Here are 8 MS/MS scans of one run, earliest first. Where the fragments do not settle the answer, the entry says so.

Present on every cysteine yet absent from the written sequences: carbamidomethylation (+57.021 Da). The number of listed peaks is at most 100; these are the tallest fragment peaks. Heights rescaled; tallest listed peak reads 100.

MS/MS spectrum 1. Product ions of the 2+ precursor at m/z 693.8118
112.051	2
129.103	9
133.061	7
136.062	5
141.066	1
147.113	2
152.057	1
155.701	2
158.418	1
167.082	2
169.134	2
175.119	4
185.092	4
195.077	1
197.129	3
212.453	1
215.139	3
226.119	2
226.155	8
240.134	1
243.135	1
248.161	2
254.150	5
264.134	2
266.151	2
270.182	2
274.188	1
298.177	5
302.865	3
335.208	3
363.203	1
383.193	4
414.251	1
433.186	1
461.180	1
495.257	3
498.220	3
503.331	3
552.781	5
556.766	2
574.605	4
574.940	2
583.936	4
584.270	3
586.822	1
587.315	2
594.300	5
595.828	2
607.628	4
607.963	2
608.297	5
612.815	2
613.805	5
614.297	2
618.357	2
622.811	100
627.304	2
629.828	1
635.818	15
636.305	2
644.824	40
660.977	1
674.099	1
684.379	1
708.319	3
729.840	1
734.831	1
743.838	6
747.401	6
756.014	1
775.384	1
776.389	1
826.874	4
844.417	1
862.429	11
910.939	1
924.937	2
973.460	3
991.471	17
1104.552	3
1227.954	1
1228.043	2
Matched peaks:
y1	175.119
y2	274.188
y4	503.331
y5	618.357
y6	747.401
y7	862.429
y8	991.471
y9	1104.552
y9²⁺	552.781
y7-H2O	844.417
y8-H2O	973.460
y10-H3PO4²⁺	594.300
b2-H3PO4	185.092
b3-H3PO4	298.177
prec-H3PO4²⁺	644.824
Sequence: TT[+79.9663]IEDEDTKVR
How sure: 0.90
Competing matches: T[+79.9663]TIEDEDTKVR (prob. 0.10)
Same sequence; the site is what is uncertain.

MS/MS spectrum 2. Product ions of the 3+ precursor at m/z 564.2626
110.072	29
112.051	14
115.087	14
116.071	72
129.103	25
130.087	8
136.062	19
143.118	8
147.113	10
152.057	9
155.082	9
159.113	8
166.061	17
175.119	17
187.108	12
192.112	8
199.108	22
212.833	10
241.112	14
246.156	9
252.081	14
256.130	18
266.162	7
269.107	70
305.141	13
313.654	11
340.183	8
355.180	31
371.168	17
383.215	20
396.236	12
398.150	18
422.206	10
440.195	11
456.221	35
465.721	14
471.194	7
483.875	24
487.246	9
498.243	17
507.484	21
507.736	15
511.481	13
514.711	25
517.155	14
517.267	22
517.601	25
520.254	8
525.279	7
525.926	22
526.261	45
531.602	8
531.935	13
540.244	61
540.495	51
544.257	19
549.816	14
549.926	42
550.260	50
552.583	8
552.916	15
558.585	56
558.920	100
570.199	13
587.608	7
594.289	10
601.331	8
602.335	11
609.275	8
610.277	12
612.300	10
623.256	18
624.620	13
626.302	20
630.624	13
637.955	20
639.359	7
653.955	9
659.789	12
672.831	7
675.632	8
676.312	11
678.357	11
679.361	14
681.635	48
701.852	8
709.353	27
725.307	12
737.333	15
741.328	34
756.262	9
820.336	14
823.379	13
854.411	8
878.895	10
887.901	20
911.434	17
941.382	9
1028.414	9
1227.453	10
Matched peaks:
y1	175.119
y2	246.156
y3	383.215
y3²⁺	192.112
y4	498.243
y5	626.302
y5²⁺	313.654
y6	741.328
y6²⁺	371.168
y7	854.411
y8	911.434
y8²⁺	456.221
b5	623.256
y4-NH3²⁺	241.112
y5-NH3	609.275
y5-NH3²⁺	305.141
b4-H3PO4	396.236
b5-H3PO4	525.279
b13-H3PO4²⁺	709.353
Imm-H	110.072
y5-NH3+i	610.277
Sequence: GRS[+79.9663]LERGLDQDHAR picked at isotope +1
How sure: 0.90

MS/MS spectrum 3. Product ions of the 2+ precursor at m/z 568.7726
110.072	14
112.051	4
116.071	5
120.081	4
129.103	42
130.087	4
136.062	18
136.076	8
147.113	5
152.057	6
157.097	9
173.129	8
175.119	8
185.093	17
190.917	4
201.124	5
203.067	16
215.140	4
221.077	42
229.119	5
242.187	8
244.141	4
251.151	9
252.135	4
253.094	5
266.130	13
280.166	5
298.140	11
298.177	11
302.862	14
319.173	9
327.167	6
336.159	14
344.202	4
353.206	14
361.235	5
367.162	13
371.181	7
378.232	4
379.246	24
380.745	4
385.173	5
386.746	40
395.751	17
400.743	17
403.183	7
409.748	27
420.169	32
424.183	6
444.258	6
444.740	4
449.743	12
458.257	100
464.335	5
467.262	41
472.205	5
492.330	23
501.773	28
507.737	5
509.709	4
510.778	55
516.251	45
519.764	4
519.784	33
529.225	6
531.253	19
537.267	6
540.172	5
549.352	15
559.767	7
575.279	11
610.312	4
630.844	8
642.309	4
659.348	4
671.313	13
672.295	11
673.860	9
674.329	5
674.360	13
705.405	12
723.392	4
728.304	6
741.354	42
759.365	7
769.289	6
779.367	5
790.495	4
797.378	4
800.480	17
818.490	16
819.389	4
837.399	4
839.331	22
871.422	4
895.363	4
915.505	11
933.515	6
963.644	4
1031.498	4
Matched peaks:
y2	221.077
y8	895.363
b2	242.187
b3	379.246
b4	492.330
b5	549.352
b9	1031.498
b9²⁺	516.251
y2-H2O	203.067
y4-H3PO4	403.183
y8-H3PO4	797.378
b3-H2O	361.235
b7-H3PO4	705.405
b7-H3PO4²⁺	353.206
b8-H3PO4	818.490
b8-H3PO4²⁺	409.748
b9-H3PO4	933.515
b9-H3PO4²⁺	467.262
b9-NH3²⁺	507.737
a4	464.335
prec-H3PO4²⁺	519.784
prec-H2O²⁺	559.767
Imm-H	110.072
Sequence: KLHLGSS[+79.9663]LDS
How sure: 0.60
Competing matches: KLHLGS[+79.9663]SLDS (prob. 0.40)
Same sequence; the site is what is uncertain.

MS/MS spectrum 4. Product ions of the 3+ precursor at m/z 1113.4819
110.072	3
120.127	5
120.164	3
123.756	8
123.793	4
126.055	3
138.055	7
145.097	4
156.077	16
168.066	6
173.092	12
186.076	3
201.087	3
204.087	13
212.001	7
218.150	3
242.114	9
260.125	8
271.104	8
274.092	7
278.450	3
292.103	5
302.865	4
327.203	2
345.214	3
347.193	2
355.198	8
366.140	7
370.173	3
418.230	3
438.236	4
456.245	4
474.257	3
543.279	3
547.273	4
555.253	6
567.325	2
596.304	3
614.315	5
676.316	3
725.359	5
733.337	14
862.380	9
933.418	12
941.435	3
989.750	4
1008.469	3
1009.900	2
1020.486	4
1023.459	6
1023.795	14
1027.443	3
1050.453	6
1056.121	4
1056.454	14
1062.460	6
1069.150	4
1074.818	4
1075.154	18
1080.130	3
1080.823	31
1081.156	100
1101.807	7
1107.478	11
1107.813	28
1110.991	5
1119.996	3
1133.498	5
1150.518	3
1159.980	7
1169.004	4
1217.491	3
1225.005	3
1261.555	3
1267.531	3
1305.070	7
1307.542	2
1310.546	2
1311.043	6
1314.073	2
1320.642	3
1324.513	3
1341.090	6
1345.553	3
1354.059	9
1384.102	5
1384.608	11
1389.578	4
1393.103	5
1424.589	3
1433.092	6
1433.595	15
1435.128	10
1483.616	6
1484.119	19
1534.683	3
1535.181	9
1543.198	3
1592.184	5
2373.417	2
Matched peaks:
y23²⁺	1261.555
y24²⁺	1305.070
y26²⁺	1384.102
b25-H3PO4²⁺	1314.073
prec-NH3³⁺	1107.478
prec-NH3³⁺+i	1107.813
y26²⁺+i	1384.608
Sequence: DAPWTASSSEKAPDM[+15.9949]SSSEEFPS[+79.9663]FGAQVAPK picked at isotope +1
How sure: 0.25
Competing matches: DAPWTASSSEKAPDM[+15.9949]SSS[+79.9663]EEFPSFGAQVAPK picked at isotope +1 (prob. 0.10); YNLCAVVNHFGDLDGGHY[+79.9663]TAFCKNSVTQA (prob. 0.10); DAPWTASSSEKAPDM[+15.9949]S[+79.9663]SSEEFPSFGAQVAPK picked at isotope +1 (prob. 0.05)

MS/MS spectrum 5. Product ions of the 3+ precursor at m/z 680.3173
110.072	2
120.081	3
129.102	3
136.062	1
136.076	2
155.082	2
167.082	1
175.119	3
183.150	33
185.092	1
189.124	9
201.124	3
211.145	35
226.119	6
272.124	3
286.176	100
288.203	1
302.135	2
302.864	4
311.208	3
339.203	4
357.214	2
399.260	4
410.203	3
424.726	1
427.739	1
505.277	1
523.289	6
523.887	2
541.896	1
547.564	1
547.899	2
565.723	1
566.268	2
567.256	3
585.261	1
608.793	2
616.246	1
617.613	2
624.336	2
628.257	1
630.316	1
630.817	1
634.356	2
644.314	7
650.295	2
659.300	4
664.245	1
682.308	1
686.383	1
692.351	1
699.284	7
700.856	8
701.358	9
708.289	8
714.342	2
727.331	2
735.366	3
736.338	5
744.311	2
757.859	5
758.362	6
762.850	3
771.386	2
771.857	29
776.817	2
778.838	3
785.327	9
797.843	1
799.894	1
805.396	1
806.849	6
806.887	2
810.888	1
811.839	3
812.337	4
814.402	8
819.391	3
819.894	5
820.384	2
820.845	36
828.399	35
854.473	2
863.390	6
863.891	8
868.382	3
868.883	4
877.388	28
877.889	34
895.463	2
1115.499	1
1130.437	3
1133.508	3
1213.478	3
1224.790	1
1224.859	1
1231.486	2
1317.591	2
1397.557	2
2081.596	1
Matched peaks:
y2	189.124
y3	286.176
y4	399.260
b6	664.245
b11	1130.437
b11²⁺	565.723
b12	1231.486
b12²⁺	616.246
b14²⁺	708.289
b16²⁺	785.327
b17²⁺	820.845
b18²⁺	877.388
b6-H3PO4	566.268
b12-H3PO4	1133.508
b12-H2O	1213.478
b12-H3PO4²⁺	567.256
b14-H3PO4	1317.591
b14-H2O	1397.557
b14-H3PO4²⁺	659.300
b14-H2O²⁺	699.284
b16-H3PO4²⁺	736.338
b16-NH3²⁺	776.817
b17-H3PO4²⁺	771.857
b17-H2O²⁺	811.839
b17-NH3²⁺	812.337
b18-H3PO4²⁺	828.399
b18-H2O²⁺	868.382
internal PG	155.082
internal PS-H2O	167.082
internal LP-CO	183.150
internal PS	185.092
internal LP	211.145
internal PGA	226.119
internal PGAL	339.203
internal PSPGA	410.203
internal PSPGAL	523.289
Imm-H	110.072
b18-H2O²⁺+i	868.883
b18²⁺+i	877.889
Sequence: DAS[+79.9663]PGRGSHGQTPSPGALPLG
How sure: 0.90

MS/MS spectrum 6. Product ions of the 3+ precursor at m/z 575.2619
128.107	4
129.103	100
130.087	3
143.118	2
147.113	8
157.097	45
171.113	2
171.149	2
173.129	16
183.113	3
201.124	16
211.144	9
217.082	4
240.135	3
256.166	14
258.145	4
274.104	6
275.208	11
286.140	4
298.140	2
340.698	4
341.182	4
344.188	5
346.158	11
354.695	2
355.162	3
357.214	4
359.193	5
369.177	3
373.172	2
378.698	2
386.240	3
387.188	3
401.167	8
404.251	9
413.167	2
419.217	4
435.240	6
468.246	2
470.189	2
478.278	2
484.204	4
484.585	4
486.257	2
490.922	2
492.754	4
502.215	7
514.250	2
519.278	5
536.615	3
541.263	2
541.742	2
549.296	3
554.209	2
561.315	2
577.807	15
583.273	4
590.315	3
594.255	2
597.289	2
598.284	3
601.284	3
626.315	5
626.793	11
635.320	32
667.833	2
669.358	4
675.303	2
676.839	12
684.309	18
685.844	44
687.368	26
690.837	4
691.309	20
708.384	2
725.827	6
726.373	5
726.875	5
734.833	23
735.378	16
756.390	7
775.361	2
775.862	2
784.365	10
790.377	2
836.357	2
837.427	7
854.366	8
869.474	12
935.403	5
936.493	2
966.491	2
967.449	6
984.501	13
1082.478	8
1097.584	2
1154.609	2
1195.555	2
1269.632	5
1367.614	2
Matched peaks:
y1	147.113
y3	359.193
y6	687.368
y6²⁺	344.188
y7	854.366
b2	201.124
y1-H2O	129.103
y1-NH3	130.087
y3-H2O	341.182
y6-H2O	669.358
y7-H3PO4	756.390
y7-H2O	836.357
y7-H3PO4²⁺	378.698
b2-H2O	183.113
a2	173.129
Sequence: ISSFETFGS[+79.9663]SQLPDK picked at isotope +1
How sure: 0.55

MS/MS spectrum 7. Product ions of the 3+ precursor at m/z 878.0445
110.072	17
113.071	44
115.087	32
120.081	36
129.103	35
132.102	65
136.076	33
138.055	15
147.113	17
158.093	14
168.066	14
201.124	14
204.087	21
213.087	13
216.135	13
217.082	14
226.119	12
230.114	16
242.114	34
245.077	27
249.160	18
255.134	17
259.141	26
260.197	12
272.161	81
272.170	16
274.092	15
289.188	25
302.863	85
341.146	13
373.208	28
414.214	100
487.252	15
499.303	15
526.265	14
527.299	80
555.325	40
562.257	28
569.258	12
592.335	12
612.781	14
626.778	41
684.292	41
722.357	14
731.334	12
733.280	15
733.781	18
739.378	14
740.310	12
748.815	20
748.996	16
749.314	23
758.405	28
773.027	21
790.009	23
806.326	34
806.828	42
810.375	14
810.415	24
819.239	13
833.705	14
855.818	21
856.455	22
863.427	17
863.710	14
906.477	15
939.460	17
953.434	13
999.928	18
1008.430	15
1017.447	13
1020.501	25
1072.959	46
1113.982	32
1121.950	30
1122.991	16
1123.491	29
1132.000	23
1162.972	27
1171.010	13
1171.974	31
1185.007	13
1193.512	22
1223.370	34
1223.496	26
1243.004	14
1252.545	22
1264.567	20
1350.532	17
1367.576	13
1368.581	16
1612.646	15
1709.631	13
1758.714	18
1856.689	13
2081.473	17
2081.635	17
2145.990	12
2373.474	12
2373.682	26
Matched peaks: none
Sequence: unknown

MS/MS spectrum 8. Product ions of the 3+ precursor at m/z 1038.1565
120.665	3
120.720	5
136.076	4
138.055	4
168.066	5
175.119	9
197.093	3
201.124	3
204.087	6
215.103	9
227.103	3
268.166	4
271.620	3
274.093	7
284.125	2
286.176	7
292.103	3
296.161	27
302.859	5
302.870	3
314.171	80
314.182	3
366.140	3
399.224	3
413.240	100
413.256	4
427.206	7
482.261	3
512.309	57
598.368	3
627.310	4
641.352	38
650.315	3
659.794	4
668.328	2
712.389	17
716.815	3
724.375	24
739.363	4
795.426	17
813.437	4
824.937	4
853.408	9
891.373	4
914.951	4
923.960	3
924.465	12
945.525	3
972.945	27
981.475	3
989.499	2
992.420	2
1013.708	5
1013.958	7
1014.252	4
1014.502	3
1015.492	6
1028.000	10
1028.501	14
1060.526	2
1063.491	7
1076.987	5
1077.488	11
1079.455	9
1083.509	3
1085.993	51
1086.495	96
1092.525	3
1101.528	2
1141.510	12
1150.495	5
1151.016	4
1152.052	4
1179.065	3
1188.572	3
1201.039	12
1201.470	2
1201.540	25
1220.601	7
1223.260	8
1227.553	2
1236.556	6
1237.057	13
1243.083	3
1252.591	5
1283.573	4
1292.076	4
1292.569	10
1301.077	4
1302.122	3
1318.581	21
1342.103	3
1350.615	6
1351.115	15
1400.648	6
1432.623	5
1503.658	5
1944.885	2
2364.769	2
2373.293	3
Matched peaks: none
Sequence: unknown

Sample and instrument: Source species: Homo sapiens. Experimental condition: material: brain tissue, entorhinal cortex; clinical group: Alzheimer's disease (Braak stage III-IV); extract: Fe(III)-IMAC phosphopeptide enrichment. Protease for the digest: trypsin. Measured on Q Exactive HF (HCD).